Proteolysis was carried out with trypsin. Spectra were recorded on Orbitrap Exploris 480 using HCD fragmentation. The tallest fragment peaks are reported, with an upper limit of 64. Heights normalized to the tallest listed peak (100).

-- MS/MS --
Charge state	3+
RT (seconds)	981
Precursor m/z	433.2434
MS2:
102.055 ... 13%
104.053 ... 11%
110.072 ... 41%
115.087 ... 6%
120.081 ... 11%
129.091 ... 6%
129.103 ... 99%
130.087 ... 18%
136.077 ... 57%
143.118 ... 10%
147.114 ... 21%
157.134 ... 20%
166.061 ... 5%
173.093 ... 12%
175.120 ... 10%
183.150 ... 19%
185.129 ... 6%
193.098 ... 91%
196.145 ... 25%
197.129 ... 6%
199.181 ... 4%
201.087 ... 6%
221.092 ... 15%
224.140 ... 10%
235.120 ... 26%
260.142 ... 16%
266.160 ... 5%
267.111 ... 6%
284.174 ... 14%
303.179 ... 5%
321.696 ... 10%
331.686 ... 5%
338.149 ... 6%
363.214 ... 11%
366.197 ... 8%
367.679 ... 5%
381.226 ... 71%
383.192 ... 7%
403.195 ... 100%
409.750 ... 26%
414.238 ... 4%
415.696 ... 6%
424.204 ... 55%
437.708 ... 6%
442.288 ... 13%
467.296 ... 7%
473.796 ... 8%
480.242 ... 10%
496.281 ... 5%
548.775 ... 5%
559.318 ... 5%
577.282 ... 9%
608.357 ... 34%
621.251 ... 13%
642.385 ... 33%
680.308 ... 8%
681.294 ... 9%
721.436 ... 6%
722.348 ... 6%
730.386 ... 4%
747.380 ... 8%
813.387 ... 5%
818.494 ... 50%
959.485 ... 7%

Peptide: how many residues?
A total of 12 residues.

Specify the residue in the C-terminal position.
Lysine, symbol K.

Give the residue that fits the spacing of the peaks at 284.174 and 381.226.
The gap equals 97.052 and corresponds to proline (P), which has a residue mass of 97.053.

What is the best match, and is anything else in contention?
GYMKPIGAVPHK
Certainty: 0.99

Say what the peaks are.
104.053 imm(M)
110.072 imm(H)
129.103 y1-H2O
130.087 y1-NH3
136.077 imm(Y)
147.114 y1
193.098 a2
197.129 int VP
221.092 b2
235.120 int PH
260.142 int MK
266.160 y2-H2O
284.174 y2
363.214 y3-H2O
381.226 y3
409.750 y8^2
414.238 y11^3
473.796 y9^2
577.282 b5
608.357 y6
721.436 y7
747.380 b7
818.494 y8